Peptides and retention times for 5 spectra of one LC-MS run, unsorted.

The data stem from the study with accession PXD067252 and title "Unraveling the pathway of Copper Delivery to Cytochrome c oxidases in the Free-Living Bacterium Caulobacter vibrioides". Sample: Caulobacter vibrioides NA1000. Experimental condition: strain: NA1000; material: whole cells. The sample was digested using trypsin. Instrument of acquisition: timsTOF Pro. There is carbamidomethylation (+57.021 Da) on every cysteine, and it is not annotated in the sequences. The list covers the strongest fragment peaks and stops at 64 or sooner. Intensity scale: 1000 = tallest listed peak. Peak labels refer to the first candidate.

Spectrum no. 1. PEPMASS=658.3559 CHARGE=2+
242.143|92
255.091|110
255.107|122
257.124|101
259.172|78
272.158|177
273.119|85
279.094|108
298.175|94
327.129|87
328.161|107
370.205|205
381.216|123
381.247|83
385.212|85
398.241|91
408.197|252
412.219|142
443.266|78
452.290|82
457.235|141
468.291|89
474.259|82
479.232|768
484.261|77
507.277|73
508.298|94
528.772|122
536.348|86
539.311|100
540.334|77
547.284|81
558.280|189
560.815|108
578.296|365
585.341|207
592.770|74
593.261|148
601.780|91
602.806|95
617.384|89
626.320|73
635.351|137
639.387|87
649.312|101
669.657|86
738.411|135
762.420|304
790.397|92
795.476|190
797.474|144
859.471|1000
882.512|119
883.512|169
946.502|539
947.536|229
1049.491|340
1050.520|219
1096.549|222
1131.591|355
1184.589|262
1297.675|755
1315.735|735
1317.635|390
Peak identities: 408.197 = y3+ +M[+15.9949]NK, 479.232 = y4+ +A, 578.296 = y5+ +V, 762.420 = y7+ +LA, 859.471 = y8+ +P, 946.502 = y9+ +S, 1131.591 = y11+ +GQ, 370.205 = b4+, 457.235 = b5+ +S, 738.411 = b8+ +PLA, 795.476 = y8-CH4SO+, 528.772 = y10-H2O++, 1184.589 = y12-H2O+, 255.107 = internal GQS-H2O, 257.124 = internal AGQ, 273.119 = internal GQS, 298.175 = internal SPL, 381.247 = internal PLAV, 452.290 = internal PLAVA
First choice: IAGQSPLAVAM[+15.9949]NK
Match confidence: confident
Retention time: 27.2 min

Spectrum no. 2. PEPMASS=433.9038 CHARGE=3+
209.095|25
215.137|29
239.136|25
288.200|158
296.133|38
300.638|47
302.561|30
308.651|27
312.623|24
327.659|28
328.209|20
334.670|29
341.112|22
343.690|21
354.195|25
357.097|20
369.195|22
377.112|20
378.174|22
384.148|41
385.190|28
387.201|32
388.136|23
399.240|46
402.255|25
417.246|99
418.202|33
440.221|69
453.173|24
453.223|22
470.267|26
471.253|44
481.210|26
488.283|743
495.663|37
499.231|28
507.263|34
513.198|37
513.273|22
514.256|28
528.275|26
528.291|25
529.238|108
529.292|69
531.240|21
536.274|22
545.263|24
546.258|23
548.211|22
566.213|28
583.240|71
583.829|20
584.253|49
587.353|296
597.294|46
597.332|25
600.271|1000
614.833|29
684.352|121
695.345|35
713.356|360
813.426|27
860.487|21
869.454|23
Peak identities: 288.200 = y2+ +LR, 417.246 = y3+ +E, 488.283 = y4+ +A, 587.353 = y5+ +V, 614.833 = y10++, 600.271 = b5+, 300.638 = b5++, 713.356 = b6+ +I, 399.240 = y3-H2O+, 470.267 = y4-H2O+, 471.253 = y4-NH3+, 583.240 = b5-NH3+, 695.345 = b6-H2O+, 328.209 = a3+, 529.238 = internal QRED
First choice: AQREDIVAELR
Match confidence: confident
Retention time: 27.8 min

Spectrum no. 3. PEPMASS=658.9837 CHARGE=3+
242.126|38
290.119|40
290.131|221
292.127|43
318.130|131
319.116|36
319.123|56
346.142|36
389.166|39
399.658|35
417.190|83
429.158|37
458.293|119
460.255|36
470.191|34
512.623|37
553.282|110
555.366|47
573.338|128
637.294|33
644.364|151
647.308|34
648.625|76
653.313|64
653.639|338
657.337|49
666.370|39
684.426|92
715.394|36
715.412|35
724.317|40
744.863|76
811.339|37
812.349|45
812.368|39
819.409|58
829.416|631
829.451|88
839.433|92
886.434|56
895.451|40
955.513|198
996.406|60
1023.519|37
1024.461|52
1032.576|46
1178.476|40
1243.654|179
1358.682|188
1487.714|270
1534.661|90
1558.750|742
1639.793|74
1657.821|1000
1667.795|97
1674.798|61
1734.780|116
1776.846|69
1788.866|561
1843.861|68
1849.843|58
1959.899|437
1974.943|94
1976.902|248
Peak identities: 839.433 = y6+, 1243.654 = y9+ +TFR, 1358.682 = y10+ +D, 1487.714 = y11+ +E, 1558.750 = y12+ +A, 1657.821 = y13+ +V, 829.416 = y13++, 553.282 = y13+++, 1788.866 = y14+ +M, 318.130 = b2+ +WM, 417.190 = b3+ +V, 1639.793 = y13-H2O+, 886.434 = y14-NH3++, 290.131 = a2+, 653.313 = parent-NH3+++, 1974.943 = parent+
First choice: WMVAEDTFRPPWFHR
Match confidence: confident
Probable co-eluting peptide: TKELVIYQGLNAALLDGR (3+, m/z 658.70): 460.255 = y4+, 573.338 = y5+, 684.426 = b6+, 715.412 = y7+, 829.451 = y8+, 1032.576 = b9+
Retention time: 41.1 min

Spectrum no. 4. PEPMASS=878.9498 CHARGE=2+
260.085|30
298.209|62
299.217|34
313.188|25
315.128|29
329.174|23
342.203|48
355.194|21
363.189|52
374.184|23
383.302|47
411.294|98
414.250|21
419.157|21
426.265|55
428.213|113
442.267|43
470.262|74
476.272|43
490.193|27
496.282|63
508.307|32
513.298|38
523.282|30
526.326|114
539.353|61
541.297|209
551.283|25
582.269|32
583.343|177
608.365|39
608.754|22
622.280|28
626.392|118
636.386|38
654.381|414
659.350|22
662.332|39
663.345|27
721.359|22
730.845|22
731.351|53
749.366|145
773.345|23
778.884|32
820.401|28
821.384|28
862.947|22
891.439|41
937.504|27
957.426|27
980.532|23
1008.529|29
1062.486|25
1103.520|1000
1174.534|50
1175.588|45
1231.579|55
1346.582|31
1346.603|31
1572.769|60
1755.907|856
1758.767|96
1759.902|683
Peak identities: 363.189 = y3+ +TDK, 476.272 = y4+ +L, 662.332 = y6+ +GE, 749.366 = y7+ +S, 820.401 = y8+ +A, 891.439 = y9+ +A, 1103.520 = y11+ +PD, 1231.579 = y13+ +GA, 1346.603 = y14+ +D, 1572.769 = y16+ +IL, 298.209 = b3+ +ALI, 411.294 = b4+ +L, 526.326 = b5+ +D, 583.343 = b6+ +G, 654.381 = b7+ +A, 937.504 = b10+ +PDA, 1008.529 = b11+ +A, 731.351 = y7-H2O+, 508.307 = b5-H2O+, 383.302 = a4+, 980.532 = a11+, 342.203 = internal ILD
First choice: ALILDGAPDAASGELTDK
Match confidence: confident
Retention time: 36.7 min

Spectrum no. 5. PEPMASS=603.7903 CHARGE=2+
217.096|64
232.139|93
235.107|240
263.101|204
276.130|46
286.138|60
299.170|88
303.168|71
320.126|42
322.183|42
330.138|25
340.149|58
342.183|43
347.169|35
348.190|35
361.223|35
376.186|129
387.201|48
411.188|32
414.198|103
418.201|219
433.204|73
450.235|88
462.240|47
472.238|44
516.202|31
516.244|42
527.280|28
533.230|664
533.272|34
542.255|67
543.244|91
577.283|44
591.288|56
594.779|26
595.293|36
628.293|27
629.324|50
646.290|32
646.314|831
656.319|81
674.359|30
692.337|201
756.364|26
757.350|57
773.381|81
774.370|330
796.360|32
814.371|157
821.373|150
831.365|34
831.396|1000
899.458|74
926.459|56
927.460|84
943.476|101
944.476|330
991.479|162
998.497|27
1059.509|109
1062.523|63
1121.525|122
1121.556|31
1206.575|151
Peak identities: 232.139 = y2+ +GR, 347.169 = y3+ +D, 418.201 = y4+ +A, 533.230 = y5+ +D, 646.314 = y6+ +I, 774.370 = y7+ +Q, 831.396 = y8+ +G, 944.476 = y9+ +L, 1059.509 = y10+ +D, 263.101 = b2+ +FD, 376.186 = b3+ +L, 433.204 = b4+ +G, 674.359 = b6+ +QI, 330.138 = y3-NH3+, 516.202 = y5-NH3+, 628.293 = y6-H2O+, 756.364 = y7-H2O+, 757.350 = y7-NH3+, 814.371 = y8-NH3+, 926.459 = y9-H2O+, 927.460 = y9-NH3+, 235.107 = a2+, 348.190 = a3+, 594.779 = parent-H2O++, 1206.575 = parent+, 286.138 = internal DLG, 299.170 = internal LGQ, 414.198 = internal DLGQ
First choice: FDLGQIDADGR
Match confidence: confident
Retention time: 35.1 min